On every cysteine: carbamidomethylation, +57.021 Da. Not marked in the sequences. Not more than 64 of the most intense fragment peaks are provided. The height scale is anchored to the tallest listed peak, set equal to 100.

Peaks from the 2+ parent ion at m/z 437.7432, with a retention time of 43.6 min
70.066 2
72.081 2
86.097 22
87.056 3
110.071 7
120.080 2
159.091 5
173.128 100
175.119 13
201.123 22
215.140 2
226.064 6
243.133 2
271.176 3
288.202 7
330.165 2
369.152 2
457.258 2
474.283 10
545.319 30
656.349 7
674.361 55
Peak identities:
175.119,y1
288.202,y2
474.283,y3
545.319,y4
674.361,y5
201.123,b2
330.165,b3
271.176,y2-NH3
457.258,y3-NH3
656.349,y5-H2O
173.128,a2
215.140,LE-CO internal
243.133,LE internal
86.097,imm. L/I
159.091,imm. W
Hits:
1) SLEAWLR [confident]
Chemical formula: C40H63N11O11
Cleavages seen: 5 of 6
Source protein: nicotinamidase (RAM_39660, A0A9R0P536)
Taxon: Amycolatopsis mediterranei
Stretches of unproven order: S1-L2

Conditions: Species of origin: Amycolatopsis mediterranei S699. Proteome profiling compares wild type Amycolatopsis mediterranei S699 with the mutant DCO#34, which produces 24-desmethylrifamycin B, at 42 h and 96 h of growth to study how rifamycin and its analog are made. A strain that does not produce the analog serves as negative control. The proteins were cleaved with trypsin. Instrument: Q Exactive.